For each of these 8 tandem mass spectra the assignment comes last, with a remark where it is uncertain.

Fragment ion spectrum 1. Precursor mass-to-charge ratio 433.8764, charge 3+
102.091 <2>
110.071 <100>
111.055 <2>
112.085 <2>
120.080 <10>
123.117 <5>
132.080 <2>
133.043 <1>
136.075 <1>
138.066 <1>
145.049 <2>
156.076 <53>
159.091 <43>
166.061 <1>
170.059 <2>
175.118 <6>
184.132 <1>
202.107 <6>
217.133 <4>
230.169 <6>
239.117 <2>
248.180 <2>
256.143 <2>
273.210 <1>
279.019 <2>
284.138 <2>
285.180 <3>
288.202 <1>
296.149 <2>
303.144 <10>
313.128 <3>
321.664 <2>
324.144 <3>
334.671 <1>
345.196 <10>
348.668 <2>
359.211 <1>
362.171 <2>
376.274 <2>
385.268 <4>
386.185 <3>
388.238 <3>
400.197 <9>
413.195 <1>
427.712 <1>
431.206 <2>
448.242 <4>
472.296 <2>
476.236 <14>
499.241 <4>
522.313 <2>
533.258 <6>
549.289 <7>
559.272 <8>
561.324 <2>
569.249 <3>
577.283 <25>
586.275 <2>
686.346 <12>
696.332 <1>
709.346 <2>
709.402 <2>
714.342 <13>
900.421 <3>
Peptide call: [TMT6plex]-DMTHWPFH
Probability correct: 99%
Other contenders: nothing close
Molecular formula: C58[13C]4H83N14[15N]O14S; Monoisotopic mass: 1298.6069 Da; Intensity explained: 80%
Interpreted peaks:
102.091 <2> "unassigned"
110.071 <100> "immonium H"
111.055 <2> "unassigned"
112.085 <2> "unassigned"
120.080 <10> "immonium F"
123.117 <5> "unassigned"
132.080 <2> "unassigned"
133.043 <1> "unassigned"
136.075 <1> "unassigned"
138.066 <1> "y1-H2O"
145.049 <2> "unassigned"
156.076 <53> "y1"
159.091 <43> "immonium W"
166.061 <1> "unassigned"
170.059 <2> "unassigned"
175.118 <6> "unassigned"
184.132 <1> "unassigned"
202.107 <6> "unassigned"
217.133 <4> "unassigned"
230.169 <6> "tag ion"
239.117 <2> "unassigned"
248.180 <2> "unassigned"
256.143 <2> "int WP-CO"
273.210 <1> "unassigned"
279.019 <2> "unassigned"
284.138 <2> "int WP"
285.180 <3> "unassigned"
288.202 <1> "unassigned"
296.149 <2> "int HW-CO"
303.144 <10> "y2"
313.128 <3> "unassigned"
321.664 <2> "unassigned"
324.144 <3> "int HW"
334.671 <1> "unassigned"
345.196 <10> "b1"
348.668 <2> "b4-H2O++"
359.211 <1> "unassigned"
362.171 <2> "y5++"
376.274 <2> "unassigned"
385.268 <4> "unassigned"
386.185 <3> "unassigned"
388.238 <3> "unassigned"
400.197 <9> "y3"
413.195 <1> "unassigned"
427.712 <1> "unassigned"
431.206 <2> "int WPF"
448.242 <4> "a2"
472.296 <2> "unassigned"
476.236 <14> "b2"
499.241 <4> "b6++"
522.313 <2> "unassigned"
533.258 <6> "unassigned"
549.289 <7> "a3"
559.272 <8> "b3-H2O"
561.324 <2> "unassigned"
569.249 <3> "unassigned"
577.283 <25> "b3"
586.275 <2> "y4"
686.346 <12> "a4"
696.332 <1> "b4-H2O"
709.346 <2> "unassigned"
709.402 <2> "unassigned"
714.342 <13> "b4"
900.421 <3> "b5"

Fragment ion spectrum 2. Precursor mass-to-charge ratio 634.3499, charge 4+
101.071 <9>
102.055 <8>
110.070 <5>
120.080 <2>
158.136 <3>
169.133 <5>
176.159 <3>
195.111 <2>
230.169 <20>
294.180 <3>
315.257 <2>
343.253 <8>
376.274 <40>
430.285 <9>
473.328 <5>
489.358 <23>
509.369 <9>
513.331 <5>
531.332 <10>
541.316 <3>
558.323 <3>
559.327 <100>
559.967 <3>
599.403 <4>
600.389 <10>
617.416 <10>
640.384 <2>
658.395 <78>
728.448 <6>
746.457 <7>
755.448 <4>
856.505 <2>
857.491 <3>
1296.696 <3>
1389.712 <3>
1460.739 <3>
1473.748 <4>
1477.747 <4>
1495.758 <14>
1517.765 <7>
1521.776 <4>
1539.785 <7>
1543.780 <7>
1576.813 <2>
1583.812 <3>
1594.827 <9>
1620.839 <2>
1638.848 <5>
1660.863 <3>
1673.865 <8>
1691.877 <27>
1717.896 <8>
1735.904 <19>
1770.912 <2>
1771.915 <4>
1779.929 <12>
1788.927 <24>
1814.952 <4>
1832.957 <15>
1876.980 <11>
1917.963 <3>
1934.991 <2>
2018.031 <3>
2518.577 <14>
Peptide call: [TMT6plex]-LSEVPPVGTELATVQEQLK[TMT6plex], carrying a calcium ion in place of two protons (+37.947 Da) at an undetermined site
Probability correct: 90%
Other contenders: nothing close
Interpreted peaks:
101.071 <9> "immonium Q"
102.055 <8> "immonium E"
110.070 <5> "unassigned"
120.080 <2> "unassigned"
158.136 <3> "unassigned"
169.133 <5> "unassigned"
176.159 <3> "unassigned"
195.111 <2> "int PP"
230.169 <20> "tag ion"
294.180 <3> "int VPP"
315.257 <2> "a1"
343.253 <8> "b1"
376.274 <40> "y1"
430.285 <9> "b2"
473.328 <5> "unassigned"
489.358 <23> "y2"
509.369 <9> "unassigned"
513.331 <5> "unassigned"
531.332 <10> "a3"
541.316 <3> "b3-H2O"
558.323 <3> "unassigned"
559.327 <100> "b3"
559.967 <3> "unassigned"
599.403 <4> "y3-H2O"
600.389 <10> "y3-NH3"
617.416 <10> "y3"
640.384 <2> "b4-H2O"
658.395 <78> "b4"
728.448 <6> "y4-H2O"
746.457 <7> "y4"
755.448 <4> "b5"
856.505 <2> "y5-H2O"
857.491 <3> "y5-NH3"
1296.696 <3> "unassigned"
1389.712 <3> "b11"
1460.739 <3> "b12"
1473.748 <4> "unassigned"
1477.747 <4> "unassigned"
1495.758 <14> "unassigned"
1517.765 <7> "unassigned"
1521.776 <4> "unassigned"
1539.785 <7> "unassigned"
1543.780 <7> "b13-H2O"
1576.813 <2> "unassigned"
1583.812 <3> "y12"
1594.827 <9> "unassigned"
1620.839 <2> "unassigned"
1638.848 <5> "unassigned"
1660.863 <3> "b14"
1673.865 <8> "unassigned"
1691.877 <27> "unassigned"
1717.896 <8> "unassigned"
1735.904 <19> "unassigned"
1770.912 <2> "b15-H2O"
1771.915 <4> "b15-H2O M+1"
1779.929 <12> "y14"
1788.927 <24> "b15"
1814.952 <4> "unassigned"
1832.957 <15> "unassigned"
1876.980 <11> "y15"
1917.963 <3> "b16"
1934.991 <2> "unassigned"
2018.031 <3> "unassigned"
2518.577 <14> "unassigned"

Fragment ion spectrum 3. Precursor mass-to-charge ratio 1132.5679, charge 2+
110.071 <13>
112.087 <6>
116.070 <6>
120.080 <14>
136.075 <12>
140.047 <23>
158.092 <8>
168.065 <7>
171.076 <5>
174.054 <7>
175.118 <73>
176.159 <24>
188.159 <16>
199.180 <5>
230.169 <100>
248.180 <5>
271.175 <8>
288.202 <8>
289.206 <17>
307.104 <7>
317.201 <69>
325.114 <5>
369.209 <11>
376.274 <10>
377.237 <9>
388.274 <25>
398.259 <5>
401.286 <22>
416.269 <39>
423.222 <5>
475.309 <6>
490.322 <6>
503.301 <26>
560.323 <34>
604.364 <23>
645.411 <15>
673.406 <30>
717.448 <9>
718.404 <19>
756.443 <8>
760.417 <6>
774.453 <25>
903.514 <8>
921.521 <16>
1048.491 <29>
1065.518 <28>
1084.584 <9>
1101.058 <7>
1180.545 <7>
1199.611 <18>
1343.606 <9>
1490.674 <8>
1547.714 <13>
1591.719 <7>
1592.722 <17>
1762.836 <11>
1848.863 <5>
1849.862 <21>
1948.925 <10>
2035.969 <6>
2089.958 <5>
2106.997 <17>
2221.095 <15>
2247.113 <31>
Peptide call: [TMT6plex]-SVSGLTFYDW[Dioxidation]ESTELIR
Probability correct: 90%
Other contenders: nothing close
Molecular formula: C99[13C]4H155N22[15N]O34; Monoisotopic mass: 2263.1211 Da; Intensity explained: 67%
Interpreted peaks:
110.071 <13> "unassigned"
112.087 <6> "immonium R-NH3"
116.070 <6> "unassigned"
120.080 <14> "immonium F"
136.075 <12> "immonium Y"
140.047 <23> "unassigned"
158.092 <8> "y1-NH3"
168.065 <7> "unassigned"
171.076 <5> "unassigned"
174.054 <7> "unassigned"
175.118 <73> "y1"
176.159 <24> "unassigned"
188.159 <16> "unassigned"
199.180 <5> "unassigned"
230.169 <100> "tag ion"
248.180 <5> "unassigned"
271.175 <8> "y2-NH3"
288.202 <8> "y2"
289.206 <17> "a1"
307.104 <7> "unassigned"
317.201 <69> "b1"
325.114 <5> "unassigned"
369.209 <11> "unassigned"
376.274 <10> "unassigned"
377.237 <9> "unassigned"
388.274 <25> "a2"
398.259 <5> "b2-H2O"
401.286 <22> "y3"
416.269 <39> "b2"
423.222 <5> "unassigned"
475.309 <6> "a3"
490.322 <6> "unassigned"
503.301 <26> "b3"
560.323 <34> "b4"
604.364 <23> "unassigned"
645.411 <15> "a5"
673.406 <30> "b5"
717.448 <9> "unassigned"
718.404 <19> "y6"
756.443 <8> "b6-H2O"
760.417 <6> "unassigned"
774.453 <25> "b6"
903.514 <8> "b7-H2O"
921.521 <16> "b7"
1048.491 <29> "y8-NH3"
1065.518 <28> "y8"
1084.584 <9> "b8"
1101.058 <7> "unassigned"
1180.545 <7> "y9"
1199.611 <18> "b9"
1343.606 <9> "y10"
1490.674 <8> "y11"
1547.714 <13> "unassigned"
1591.719 <7> "y12"
1592.722 <17> "unassigned"
1762.836 <11> "unassigned"
1848.863 <5> "y15"
1849.862 <21> "unassigned"
1948.925 <10> "unassigned"
2035.969 <6> "unassigned"
2089.958 <5> "unassigned"
2106.997 <17> "unassigned"
2221.095 <15> "unassigned"
2247.113 <31> "unassigned"

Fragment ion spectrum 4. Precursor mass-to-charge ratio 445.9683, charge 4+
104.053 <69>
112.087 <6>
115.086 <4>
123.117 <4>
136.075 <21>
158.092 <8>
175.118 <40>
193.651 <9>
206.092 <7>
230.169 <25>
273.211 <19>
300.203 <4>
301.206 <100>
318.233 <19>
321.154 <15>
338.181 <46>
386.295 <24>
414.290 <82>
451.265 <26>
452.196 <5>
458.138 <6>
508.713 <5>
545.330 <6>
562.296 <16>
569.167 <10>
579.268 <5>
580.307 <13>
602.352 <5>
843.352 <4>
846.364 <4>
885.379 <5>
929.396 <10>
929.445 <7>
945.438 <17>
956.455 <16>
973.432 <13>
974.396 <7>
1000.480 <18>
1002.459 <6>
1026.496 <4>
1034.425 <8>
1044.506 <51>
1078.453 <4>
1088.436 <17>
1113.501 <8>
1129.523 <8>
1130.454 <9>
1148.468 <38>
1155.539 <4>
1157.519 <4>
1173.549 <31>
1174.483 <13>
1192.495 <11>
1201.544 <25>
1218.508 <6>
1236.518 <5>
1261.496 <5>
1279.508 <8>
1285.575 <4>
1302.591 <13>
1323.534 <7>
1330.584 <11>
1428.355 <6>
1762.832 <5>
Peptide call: [TMT6plex]-AIMGTMTVEEIYR with a calcium ion in place of two protons (+37.947 Da) (unlocalised)
Probability correct: 90%
Other contenders: nothing close
Interpreted peaks:
104.053 <69> "immonium M"
112.087 <6> "immonium R-NH3"
115.086 <4> "unassigned"
123.117 <4> "unassigned"
136.075 <21> "immonium Y"
158.092 <8> "y1-NH3"
175.118 <40> "y1"
193.651 <9> "unassigned"
206.092 <7> "unassigned"
230.169 <25> "tag ion"
273.211 <19> "a1"
300.203 <4> "unassigned"
301.206 <100> "b1"
318.233 <19> "unassigned"
321.154 <15> "y2-NH3"
338.181 <46> "y2"
386.295 <24> "a2"
414.290 <82> "b2"
451.265 <26> "y3"
452.196 <5> "unassigned"
458.138 <6> "unassigned"
508.713 <5> "unassigned"
545.330 <6> "b3"
562.296 <16> "y4-H2O"
569.167 <10> "unassigned"
579.268 <5> "unassigned"
580.307 <13> "y4"
602.352 <5> "b4"
843.352 <4> "unassigned"
846.364 <4> "y6"
885.379 <5> "unassigned"
929.396 <10> "y7-H2O"
929.445 <7> "unassigned"
945.438 <17> "unassigned"
956.455 <16> "unassigned"
973.432 <13> "unassigned"
974.396 <7> "unassigned"
1000.480 <18> "unassigned"
1002.459 <6> "unassigned"
1026.496 <4> "unassigned"
1034.425 <8> "unassigned"
1044.506 <51> "unassigned"
1078.453 <4> "y8"
1088.436 <17> "unassigned"
1113.501 <8> "unassigned"
1129.523 <8> "unassigned"
1130.454 <9> "unassigned"
1148.468 <38> "unassigned"
1155.539 <4> "unassigned"
1157.519 <4> "unassigned"
1173.549 <31> "a9"
1174.483 <13> "unassigned"
1192.495 <11> "unassigned"
1201.544 <25> "b9"
1218.508 <6> "y10-H2O"
1236.518 <5> "y10"
1261.496 <5> "unassigned"
1279.508 <8> "unassigned"
1285.575 <4> "unassigned"
1302.591 <13> "a10"
1323.534 <7> "unassigned"
1330.584 <11> "b10"
1428.355 <6> "unassigned"
1762.832 <5> "unassigned"

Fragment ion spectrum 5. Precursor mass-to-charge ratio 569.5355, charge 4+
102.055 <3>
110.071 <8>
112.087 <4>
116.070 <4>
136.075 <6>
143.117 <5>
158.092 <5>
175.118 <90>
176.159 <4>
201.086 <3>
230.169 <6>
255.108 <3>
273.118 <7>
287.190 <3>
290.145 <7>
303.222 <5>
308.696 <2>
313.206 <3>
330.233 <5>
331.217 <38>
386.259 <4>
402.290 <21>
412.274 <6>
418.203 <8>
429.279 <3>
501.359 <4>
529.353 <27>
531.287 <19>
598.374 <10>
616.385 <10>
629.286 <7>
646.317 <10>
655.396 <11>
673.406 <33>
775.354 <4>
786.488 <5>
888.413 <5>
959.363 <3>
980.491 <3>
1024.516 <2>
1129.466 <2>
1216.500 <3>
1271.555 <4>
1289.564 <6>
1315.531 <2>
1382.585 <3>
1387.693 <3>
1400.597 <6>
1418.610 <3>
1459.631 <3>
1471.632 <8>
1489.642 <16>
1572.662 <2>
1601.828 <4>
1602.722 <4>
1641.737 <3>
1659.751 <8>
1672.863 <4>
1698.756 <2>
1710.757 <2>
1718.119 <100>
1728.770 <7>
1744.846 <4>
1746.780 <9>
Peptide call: unknown

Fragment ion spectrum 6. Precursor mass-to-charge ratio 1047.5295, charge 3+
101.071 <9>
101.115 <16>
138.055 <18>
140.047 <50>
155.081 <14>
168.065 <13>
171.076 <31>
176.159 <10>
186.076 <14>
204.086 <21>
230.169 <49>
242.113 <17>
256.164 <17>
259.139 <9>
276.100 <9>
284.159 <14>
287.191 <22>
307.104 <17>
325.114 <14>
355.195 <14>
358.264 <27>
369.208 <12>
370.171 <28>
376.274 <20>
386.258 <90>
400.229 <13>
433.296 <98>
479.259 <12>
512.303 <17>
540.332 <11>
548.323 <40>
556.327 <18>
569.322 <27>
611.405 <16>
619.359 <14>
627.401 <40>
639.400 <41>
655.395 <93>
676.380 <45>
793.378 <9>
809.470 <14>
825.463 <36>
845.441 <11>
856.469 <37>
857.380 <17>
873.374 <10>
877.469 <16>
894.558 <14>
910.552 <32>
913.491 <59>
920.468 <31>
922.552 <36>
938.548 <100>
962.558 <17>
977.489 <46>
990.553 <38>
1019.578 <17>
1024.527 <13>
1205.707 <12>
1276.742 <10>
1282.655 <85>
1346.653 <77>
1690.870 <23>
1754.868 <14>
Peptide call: [TMT6plex]-GVP[Oxidation]GVP[Oxidation]GIPGLAGM[Oxidation]QGEP[Oxidation]GAQGPM[Oxidation]GADGK[TMT6plex]
Probability correct: 25%
Other contenders: [TMT6plex]-GVP[Oxidation]GVP[Oxidation]GIPGLAGM[Oxidation]QGEP[Oxidation]GAQGP[Oxidation]MGADGK[TMT6plex] - 20%; [TMT6plex]-GVP[Oxidation]GVPGIP[Oxidation]GLAGM[Oxidation]QGEP[Oxidation]GAQGPM[Oxidation]GADGK[TMT6plex] - 10%; [TMT6plex]-GVP[Oxidation]GVPGIP[Oxidation]GLAGM[Oxidation]QGEP[Oxidation]GAQGP[Oxidation]MGADGK[TMT6plex] - 5%
Positional isomers that this scan does not fully resolve.
Interpreted peaks for the leading candidate:
101.071 <9> "immonium Q"
101.115 <16> "unassigned"
138.055 <18> "unassigned"
140.047 <50> "unassigned"
155.081 <14> "int PG"
168.065 <13> "unassigned"
171.076 <31> "int P[Oxidation]G"
176.159 <10> "unassigned"
186.076 <14> "unassigned"
204.086 <21> "unassigned"
230.169 <49> "tag ion"
242.113 <17> "int P[Oxidation]GA"
256.164 <17> "unassigned"
259.139 <9> "unassigned"
276.100 <9> "int M[Oxidation]Q"
284.159 <14> "int P[Oxidation]GI"
287.191 <22> "b1"
307.104 <17> "unassigned"
325.114 <14> "unassigned"
355.195 <14> "unassigned"
358.264 <27> "a2"
369.208 <12> "unassigned"
370.171 <28> "int P[Oxidation]GAQ"
376.274 <20> "y1"
386.258 <90> "b2"
400.229 <13> "unassigned"
433.296 <98> "y2"
479.259 <12> "unassigned"
512.303 <17> "unassigned"
540.332 <11> "unassigned"
548.323 <40> "y3"
556.327 <18> "b4"
569.322 <27> "unassigned"
611.405 <16> "unassigned"
619.359 <14> "y4"
627.401 <40> "a5"
639.400 <41> "unassigned"
655.395 <93> "b5"
676.380 <45> "y5"
793.378 <9> "unassigned"
809.470 <14> "unassigned"
825.463 <36> "b7"
845.441 <11> "unassigned"
856.469 <37> "y7-CH4SO"
857.380 <17> "unassigned"
873.374 <10> "unassigned"
877.469 <16> "unassigned"
894.558 <14> "unassigned"
910.552 <32> "a8"
913.491 <59> "y8-CH4SO"
920.468 <31> "y7"
922.552 <36> "unassigned"
938.548 <100> "b8"
962.558 <17> "unassigned"
977.489 <46> "y8"
990.553 <38> "unassigned"
1019.578 <17> "unassigned"
1024.527 <13> "unassigned"
1205.707 <12> "b11"
1276.742 <10> "b12"
1282.655 <85> "y12-CH4SO"
1346.653 <77> "y12"
1690.870 <23> "unassigned"
1754.868 <14> "unassigned"

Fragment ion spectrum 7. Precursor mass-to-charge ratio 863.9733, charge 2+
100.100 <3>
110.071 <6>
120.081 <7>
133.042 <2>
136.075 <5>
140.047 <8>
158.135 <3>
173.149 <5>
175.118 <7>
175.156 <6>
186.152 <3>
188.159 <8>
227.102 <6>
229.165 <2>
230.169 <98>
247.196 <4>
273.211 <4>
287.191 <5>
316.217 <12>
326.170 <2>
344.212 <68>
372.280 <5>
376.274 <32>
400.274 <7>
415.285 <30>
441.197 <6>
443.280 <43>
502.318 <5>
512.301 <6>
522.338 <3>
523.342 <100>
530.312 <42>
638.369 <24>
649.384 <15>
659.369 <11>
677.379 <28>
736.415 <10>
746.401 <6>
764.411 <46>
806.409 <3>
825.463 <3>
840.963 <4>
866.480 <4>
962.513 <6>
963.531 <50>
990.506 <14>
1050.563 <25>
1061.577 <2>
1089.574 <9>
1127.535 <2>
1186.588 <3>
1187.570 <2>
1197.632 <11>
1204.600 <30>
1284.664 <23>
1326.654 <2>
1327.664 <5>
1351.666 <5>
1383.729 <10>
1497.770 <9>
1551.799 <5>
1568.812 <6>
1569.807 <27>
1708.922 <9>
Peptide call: [TMT6plex]-NVSFSPEVDFK[TMT6plex]
Probability correct: 99%
Other contenders: nothing close
Molecular formula: C74[13C]8H125N15[15N]2O23; Monoisotopic mass: 1725.9343 Da; Intensity explained: 83%
Interpreted peaks:
100.100 <3> "unassigned"
110.071 <6> "unassigned"
120.081 <7> "immonium F"
133.042 <2> "unassigned"
136.075 <5> "unassigned"
140.047 <8> "unassigned"
158.135 <3> "unassigned"
173.149 <5> "unassigned"
175.118 <7> "unassigned"
175.156 <6> "unassigned"
186.152 <3> "unassigned"
188.159 <8> "unassigned"
227.102 <6> "int PE"
229.165 <2> "unassigned"
230.169 <98> "tag ion"
247.196 <4> "unassigned"
273.211 <4> "unassigned"
287.191 <5> "unassigned"
316.217 <12> "a1"
326.170 <2> "int PEV"
344.212 <68> "b1"
372.280 <5> "unassigned"
376.274 <32> "y1"
400.274 <7> "unassigned"
415.285 <30> "a2"
441.197 <6> "int PEVD"
443.280 <43> "b2"
502.318 <5> "a3"
512.301 <6> "b3-H2O"
522.338 <3> "unassigned"
523.342 <100> "y2"
530.312 <42> "b3"
638.369 <24> "y3"
649.384 <15> "a4"
659.369 <11> "b4-H2O"
677.379 <28> "b4"
736.415 <10> "a5"
746.401 <6> "b5-H2O"
764.411 <46> "b5"
806.409 <3> "unassigned"
825.463 <3> "unassigned"
840.963 <4> "unassigned"
866.480 <4> "y5"
962.513 <6> "a7"
963.531 <50> "y6"
990.506 <14> "b7"
1050.563 <25> "y7"
1061.577 <2> "a8"
1089.574 <9> "b8"
1127.535 <2> "unassigned"
1186.588 <3> "b9-H2O"
1187.570 <2> "b9-NH3"
1197.632 <11> "y8"
1204.600 <30> "b9"
1284.664 <23> "y9"
1326.654 <2> "unassigned"
1327.664 <5> "unassigned"
1351.666 <5> "b10"
1383.729 <10> "y10"
1497.770 <9> "unassigned"
1551.799 <5> "unassigned"
1568.812 <6> "unassigned"
1569.807 <27> "unassigned"
1708.922 <9> "unassigned"

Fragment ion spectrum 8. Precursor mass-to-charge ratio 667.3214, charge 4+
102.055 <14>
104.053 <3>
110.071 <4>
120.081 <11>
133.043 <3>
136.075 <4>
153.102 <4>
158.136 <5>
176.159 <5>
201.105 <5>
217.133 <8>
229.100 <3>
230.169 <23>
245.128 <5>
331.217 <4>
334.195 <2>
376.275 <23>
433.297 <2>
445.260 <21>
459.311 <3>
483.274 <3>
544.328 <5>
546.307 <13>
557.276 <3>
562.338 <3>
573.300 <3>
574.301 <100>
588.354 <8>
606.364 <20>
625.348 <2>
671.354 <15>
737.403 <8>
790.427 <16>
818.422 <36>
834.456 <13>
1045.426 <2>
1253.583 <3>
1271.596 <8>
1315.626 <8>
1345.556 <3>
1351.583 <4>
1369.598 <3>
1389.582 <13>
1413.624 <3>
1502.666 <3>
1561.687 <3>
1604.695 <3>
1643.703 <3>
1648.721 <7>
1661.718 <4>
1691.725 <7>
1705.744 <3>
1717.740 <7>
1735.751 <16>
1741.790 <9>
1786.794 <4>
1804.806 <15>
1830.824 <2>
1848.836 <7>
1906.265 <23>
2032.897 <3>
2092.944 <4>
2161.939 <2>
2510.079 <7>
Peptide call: [TMT6plex]-TNEPFISSMDLIGC[Carbamidomethyl]PMETK[TMT6plex], carrying a calcium ion in place of two protons (+37.947 Da) at an undetermined site
Probability correct: 90%
Other contenders: nothing close
Interpreted peaks:
102.055 <14> "immonium E"
104.053 <3> "immonium M"
110.071 <4> "unassigned"
120.081 <11> "immonium F"
133.043 <3> "immonium C(cam)"
136.075 <4> "unassigned"
153.102 <4> "unassigned"
158.136 <5> "unassigned"
176.159 <5> "unassigned"
201.105 <5> "int PM-CO"
217.133 <8> "int PF-CO"
229.100 <3> "int PM"
230.169 <23> "tag ion"
245.128 <5> "int PF"
331.217 <4> "b1"
334.195 <2> "unassigned"
376.275 <23> "y1"
433.297 <2> "unassigned"
445.260 <21> "b2"
459.311 <3> "y2-H2O"
483.274 <3> "unassigned"
544.328 <5> "unassigned"
546.307 <13> "a3"
557.276 <3> "b3-NH3"
562.338 <3> "unassigned"
573.300 <3> "unassigned"
574.301 <100> "b3"
588.354 <8> "y3-H2O"
606.364 <20> "y3"
625.348 <2> "unassigned"
671.354 <15> "b4"
737.403 <8> "y4"
790.427 <16> "a5"
818.422 <36> "b5"
834.456 <13> "y5"
1045.426 <2> "unassigned"
1253.583 <3> "unassigned"
1271.596 <8> "unassigned"
1315.626 <8> "unassigned"
1345.556 <3> "unassigned"
1351.583 <4> "unassigned"
1369.598 <3> "unassigned"
1389.582 <13> "b10"
1413.624 <3> "y10-NH3"
1502.666 <3> "b11"
1561.687 <3> "y11"
1604.695 <3> "unassigned"
1643.703 <3> "unassigned"
1648.721 <7> "y12"
1661.718 <4> "unassigned"
1691.725 <7> "unassigned"
1705.744 <3> "unassigned"
1717.740 <7> "y13-H2O"
1735.751 <16> "y13"
1741.790 <9> "unassigned"
1786.794 <4> "unassigned"
1804.806 <15> "unassigned"
1830.824 <2> "y14-H2O"
1848.836 <7> "y14"
1906.265 <23> "unassigned"
2032.897 <3> "unassigned"
2092.944 <4> "y16"
2161.939 <2> "unassigned"
2510.079 <7> "unassigned"

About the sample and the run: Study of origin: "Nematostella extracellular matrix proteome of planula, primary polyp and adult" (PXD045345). Material from Nematostella vectensis was analysed. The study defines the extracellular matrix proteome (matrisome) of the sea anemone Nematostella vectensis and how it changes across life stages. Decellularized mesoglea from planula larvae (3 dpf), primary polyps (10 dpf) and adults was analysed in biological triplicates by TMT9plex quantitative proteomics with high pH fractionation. Proteins were subjected to digestion with trypsin. The instrument was Q Exactive.